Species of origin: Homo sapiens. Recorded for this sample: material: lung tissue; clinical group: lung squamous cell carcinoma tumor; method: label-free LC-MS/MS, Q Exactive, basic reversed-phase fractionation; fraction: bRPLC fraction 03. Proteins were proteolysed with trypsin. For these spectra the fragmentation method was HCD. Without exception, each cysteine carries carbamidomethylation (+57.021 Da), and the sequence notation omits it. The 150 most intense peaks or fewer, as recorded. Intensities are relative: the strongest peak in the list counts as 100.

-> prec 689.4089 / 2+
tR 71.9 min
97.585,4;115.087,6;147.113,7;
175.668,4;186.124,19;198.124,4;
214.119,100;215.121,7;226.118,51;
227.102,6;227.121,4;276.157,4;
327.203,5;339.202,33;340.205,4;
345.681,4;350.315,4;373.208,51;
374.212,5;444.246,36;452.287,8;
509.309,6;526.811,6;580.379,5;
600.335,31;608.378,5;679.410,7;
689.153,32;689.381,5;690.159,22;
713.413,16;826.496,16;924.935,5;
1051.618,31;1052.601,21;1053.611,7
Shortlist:
1. (carb)-GLIPQLIGVAPEK (more likely than not)
2. (carb)-GLLPQLLGVAPEK (less likely)
Leucine and isoleucine cannot be told apart here.
Observed mass: 1376.803 Da
Fragment assignments, taking the likeliest candidate: 214.12 b2, 226.12 internal PQ, 373.21 y3, 444.25 y4, 339.20 internal IPQ, 600.34 y6, 1051.62 y10, 186.12 a2, 713.41 y7, 826.50 y8, 452.29 internal LIPQ, 215.12 b2 isotope, 147.11 y1, 509.31 internal PQLIG, 227.10 internal PE, 327.20 b3, 608.38 internal PQLIGV, 374.21 y3 isotope, 227.12 internal PQ isotope, 340.21 internal IPQ isotope, 198.12 internal PQ-CO, 276.16 y2